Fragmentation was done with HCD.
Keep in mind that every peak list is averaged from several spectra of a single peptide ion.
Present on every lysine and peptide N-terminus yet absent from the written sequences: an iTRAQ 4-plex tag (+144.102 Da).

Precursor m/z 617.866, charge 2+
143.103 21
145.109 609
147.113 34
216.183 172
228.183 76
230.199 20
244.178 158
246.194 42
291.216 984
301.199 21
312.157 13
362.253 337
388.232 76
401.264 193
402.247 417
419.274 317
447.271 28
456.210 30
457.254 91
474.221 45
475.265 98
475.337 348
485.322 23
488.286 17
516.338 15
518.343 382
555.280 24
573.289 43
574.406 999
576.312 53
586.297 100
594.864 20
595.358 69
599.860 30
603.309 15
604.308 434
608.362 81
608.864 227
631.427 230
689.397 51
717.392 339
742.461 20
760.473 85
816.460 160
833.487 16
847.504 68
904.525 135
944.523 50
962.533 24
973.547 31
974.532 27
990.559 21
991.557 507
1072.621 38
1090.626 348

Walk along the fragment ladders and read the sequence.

The uncharged mass of the precursor at m/z 617.866 (2+) is 1233.717 Da.

y ladder, read from the C-terminal end, beginning with water plus a proton (19.018):
y1 291.216: +272.198 = K(+144.10)
y2 419.274: +128.058 = Q
y3 518.343: +99.069 = V
y4 631.427: +113.084 = L/I
y5 760.473: +129.046 = E
y6 847.504: +87.031 = S
y7 904.525: +57.021 = G
y8 991.557: +87.032 = S
Subtracting the last y ion from MH+: 243.17 = V with the terminal +144.10

b series read N-terminus first; origin at a proton (1.007):
b1 244.178: +243.171 = V with the terminal +144.10
b3 388.232: +144.054 = a gap that fits G + S (order open)
b4 475.265: +87.033 = S
b5 604.308: +129.043 = E
b6 717.392: +113.084 = L/I
b7 816.460: +99.068 = V
b8 944.523: +128.063 = Q
The gap from the last b ion to the whole peptide (MH+, less water) is 272.19, which corresponds to K(+144.10)

The matching peptide is VSGSELVQK; 1233.717 Da is its calculated mass. Telling L from I takes more than these masses.

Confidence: secure, 99%
Identified fragments: y1 291.22, whole tag 145.11, y8 991.56, b5 604.31, y2-NH3 402.25, y3 518.34, b6 717.39, y2 419.27, y4 631.43, precursor-H2O++ 608.86, y2-H2O 401.26, a1 216.18, b7 816.46, b1 244.18, y7 904.53, b5-H2O 586.30, b4 475.27, b4-H2O 457.25, y5 760.47, b3 388.23, y6 847.50, a5 576.31, a6 689.40, b8 944.52, y8-H2O 973.55, a4 447.27, y8-NH3 974.53, y5-H2O 742.46